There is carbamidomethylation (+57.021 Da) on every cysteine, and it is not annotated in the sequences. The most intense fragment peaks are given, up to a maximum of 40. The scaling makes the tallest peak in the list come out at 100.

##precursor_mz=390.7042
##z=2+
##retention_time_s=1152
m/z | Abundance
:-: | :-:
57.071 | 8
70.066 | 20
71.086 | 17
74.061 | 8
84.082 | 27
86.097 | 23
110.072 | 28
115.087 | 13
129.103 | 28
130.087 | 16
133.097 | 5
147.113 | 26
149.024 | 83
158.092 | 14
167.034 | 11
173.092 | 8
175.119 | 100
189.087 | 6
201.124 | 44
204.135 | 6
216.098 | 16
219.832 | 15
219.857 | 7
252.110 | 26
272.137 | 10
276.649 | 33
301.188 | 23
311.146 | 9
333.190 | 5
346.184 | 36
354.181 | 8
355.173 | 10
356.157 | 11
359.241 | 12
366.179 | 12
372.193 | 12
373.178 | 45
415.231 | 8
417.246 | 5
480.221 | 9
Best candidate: DLHNPGK
Match probability: 0.99
Lower-ranked matches: -
Mods: none | Explained intensity: 38% | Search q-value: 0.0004 | Protein: Polymerase (DNA-directed), delta interacting protein 2, isoform B (POLDIP2, Q8IPQ6) | Measured neutral mass: 779.394 Da | Order taken from the database: none
Matched peaks: 70.066 imm(P) | 84.082 imm(K-NH3) | 86.097 imm(L/I) | 110.072 imm(H) | 129.103 y1-H2O | 130.087 y1-NH3 | 147.113 y1 | 201.124 a2 | 204.135 y2 | 276.649 y5^2 | 301.188 y3 | 333.190 y6^2 | 366.179 b3 | 415.231 y4 | 480.221 b4

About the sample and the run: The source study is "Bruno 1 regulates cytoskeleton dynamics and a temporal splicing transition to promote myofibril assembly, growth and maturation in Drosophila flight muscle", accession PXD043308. Species: Drosophila melanogaster. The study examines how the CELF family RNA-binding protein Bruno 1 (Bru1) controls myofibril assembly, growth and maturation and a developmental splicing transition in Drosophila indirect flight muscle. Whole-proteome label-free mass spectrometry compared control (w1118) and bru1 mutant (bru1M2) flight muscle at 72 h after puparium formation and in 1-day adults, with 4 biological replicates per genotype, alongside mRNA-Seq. Sample conditions: material: flight muscle. The protein sample was treated with trypsin for digestion. These are HCD spectra acquired on Q Exactive HF.